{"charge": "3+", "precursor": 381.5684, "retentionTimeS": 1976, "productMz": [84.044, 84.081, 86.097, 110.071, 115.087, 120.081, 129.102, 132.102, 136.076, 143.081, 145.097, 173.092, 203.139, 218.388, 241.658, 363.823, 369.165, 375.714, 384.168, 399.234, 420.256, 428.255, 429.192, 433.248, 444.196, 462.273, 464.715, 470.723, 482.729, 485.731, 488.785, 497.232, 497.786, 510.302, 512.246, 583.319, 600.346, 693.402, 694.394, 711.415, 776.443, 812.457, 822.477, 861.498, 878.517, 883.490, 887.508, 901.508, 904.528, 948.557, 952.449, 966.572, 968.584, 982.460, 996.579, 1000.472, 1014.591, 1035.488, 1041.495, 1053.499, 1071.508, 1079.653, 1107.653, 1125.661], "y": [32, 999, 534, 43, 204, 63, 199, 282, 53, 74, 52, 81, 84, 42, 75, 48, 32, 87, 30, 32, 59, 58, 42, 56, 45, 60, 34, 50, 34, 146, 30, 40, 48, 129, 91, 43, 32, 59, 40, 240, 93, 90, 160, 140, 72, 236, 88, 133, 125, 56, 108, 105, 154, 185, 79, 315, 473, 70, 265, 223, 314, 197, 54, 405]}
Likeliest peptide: KLREPSKTAL
Probability correct: 0.99
Other candidates: -
Modifications: none | Mass error: +1.3 ppm | Share of listed intensity explained: 43% | From protein: Neuron navigator 2 (NAV2, Q8IVL1) | Taxon: Homo sapiens | Precursor neutral mass: 1141.683 Da | Order not fixed by the main ion series: R3-S6
Fragment annotation: 132.102: y(1), 203.139: y(2), 901.508: y(8), 1014.591: y(9), 711.415: b(6), 420.256: b(7)++, 883.490: y(8)-H2O, 996.579: y(9)-H2O, 510.302: b(4)-NH3, 693.402: b(6)-H2O, 694.394: b(6)-NH3, 822.477: b(7)-NH3, 462.273: b(8)-NH3++, 497.786: b(9)-NH3++, 399.234: LRE internal, 84.044: E-H2O immonium, 84.081: K-NH3 immonium, 86.097: L/I immonium

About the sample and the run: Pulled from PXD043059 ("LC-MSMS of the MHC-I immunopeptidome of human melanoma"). The analysed material came from Homo sapiens. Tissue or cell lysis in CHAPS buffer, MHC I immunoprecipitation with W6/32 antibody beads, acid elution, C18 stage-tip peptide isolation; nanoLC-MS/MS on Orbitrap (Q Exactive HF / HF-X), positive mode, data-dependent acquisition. Prep note: protease digestion skipped.